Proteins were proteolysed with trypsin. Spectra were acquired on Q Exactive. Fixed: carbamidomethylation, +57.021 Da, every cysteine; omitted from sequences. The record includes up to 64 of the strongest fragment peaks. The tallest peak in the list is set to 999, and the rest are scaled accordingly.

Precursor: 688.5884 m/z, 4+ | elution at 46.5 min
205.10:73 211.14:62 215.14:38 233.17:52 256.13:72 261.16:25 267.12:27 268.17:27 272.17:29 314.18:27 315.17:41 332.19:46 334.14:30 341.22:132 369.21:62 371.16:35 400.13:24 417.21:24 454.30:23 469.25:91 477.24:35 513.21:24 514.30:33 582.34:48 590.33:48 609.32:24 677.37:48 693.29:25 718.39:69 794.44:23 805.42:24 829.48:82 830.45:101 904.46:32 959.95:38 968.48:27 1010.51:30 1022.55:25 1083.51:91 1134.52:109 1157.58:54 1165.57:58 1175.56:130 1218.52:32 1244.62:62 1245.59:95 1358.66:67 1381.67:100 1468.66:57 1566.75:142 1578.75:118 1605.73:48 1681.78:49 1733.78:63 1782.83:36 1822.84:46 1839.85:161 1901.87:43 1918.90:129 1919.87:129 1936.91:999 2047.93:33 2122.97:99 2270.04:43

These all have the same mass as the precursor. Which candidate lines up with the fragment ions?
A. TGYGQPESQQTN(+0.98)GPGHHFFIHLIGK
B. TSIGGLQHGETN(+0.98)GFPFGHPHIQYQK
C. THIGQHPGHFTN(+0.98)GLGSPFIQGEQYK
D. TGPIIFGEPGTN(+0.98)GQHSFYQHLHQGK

TGPIIFGEPGTN(+0.98)GQHSFYQHLHQGK, listed as D. The number of matched b and y ions is 0 for A, 0 for B, 0 for C and 16 for D.

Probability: 95%
Fragment assignments: [(1936.91, "y17"), (1839.85, "y16"), (1566.75, "y13"), (341.22, "a4"), (1919.87, "y17-NH3"), (1918.90, "y17-H2O"), (1381.67, "y11"), (2122.97, "y19"), (469.25, "y4"), (205.10, "internal FG"), (256.13, "b3"), (211.14, "internal PI"), (1244.62, "y10"), (369.21, "b4"), (1157.58, "y9"), (233.17, "internal IF-CO"), (1681.78, "y14"), (582.34, "y5"), (1822.84, "y16-NH3"), (332.19, "y3"), (2270.04, "y20"), (315.17, "y3-NH3"), (959.95, "y17-H2O++"), (1782.83, "y15"), (371.16, "internal PGTN(+0.98)"), (2047.93, "y18-H2O"), (1010.51, "y8"), (334.14, "internal FGE"), (268.17, "internal GPI"), (314.18, "y3-H2O"), (261.16, "internal IF")]